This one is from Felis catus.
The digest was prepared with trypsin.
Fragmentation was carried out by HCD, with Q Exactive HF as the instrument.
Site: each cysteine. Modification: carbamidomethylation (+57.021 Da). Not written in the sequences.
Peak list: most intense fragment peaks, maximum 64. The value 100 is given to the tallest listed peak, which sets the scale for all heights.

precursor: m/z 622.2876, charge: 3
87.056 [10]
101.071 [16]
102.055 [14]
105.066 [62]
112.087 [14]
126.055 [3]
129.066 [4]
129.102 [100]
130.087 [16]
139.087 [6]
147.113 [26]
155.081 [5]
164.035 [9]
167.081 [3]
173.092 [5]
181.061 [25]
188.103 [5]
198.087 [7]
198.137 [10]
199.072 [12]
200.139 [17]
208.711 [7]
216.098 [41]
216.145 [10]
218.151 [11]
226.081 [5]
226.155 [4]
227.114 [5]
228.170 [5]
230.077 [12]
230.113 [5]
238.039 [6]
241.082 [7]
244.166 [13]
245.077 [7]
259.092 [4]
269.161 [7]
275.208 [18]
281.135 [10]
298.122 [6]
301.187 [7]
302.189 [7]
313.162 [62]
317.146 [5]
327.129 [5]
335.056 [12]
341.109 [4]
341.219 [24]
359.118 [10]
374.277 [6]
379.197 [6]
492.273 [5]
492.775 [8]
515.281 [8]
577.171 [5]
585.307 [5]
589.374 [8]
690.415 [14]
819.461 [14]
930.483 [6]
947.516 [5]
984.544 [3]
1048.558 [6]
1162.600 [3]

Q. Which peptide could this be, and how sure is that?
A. SQNDEENTQETSQVKK (confidence 0.99)

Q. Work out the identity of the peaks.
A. y1-18 = 129.102, b2 = 216.098, y1 = 147.113, y2 = 275.208, y1-17 = 130.087, imm Q = 101.071, imm E = 102.055, y6 = 690.415, y7 = 819.461, b2-17 = 199.072, imm N = 87.056, NDE internal = 359.118, b2-18 = 198.087, y3 = 374.277, y9 = 1048.558, y8-17 = 930.483, TSQ internal = 317.146, a2 = 188.103, y8 = 947.516, NDE-18 internal = 341.109, y10 = 1162.600

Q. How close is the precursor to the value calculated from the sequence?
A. A theoretical m/z of 622.2888 puts the error at -2.0 ppm.

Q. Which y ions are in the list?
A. y1, y2, y3, y6, y7, y8, y9 and y10.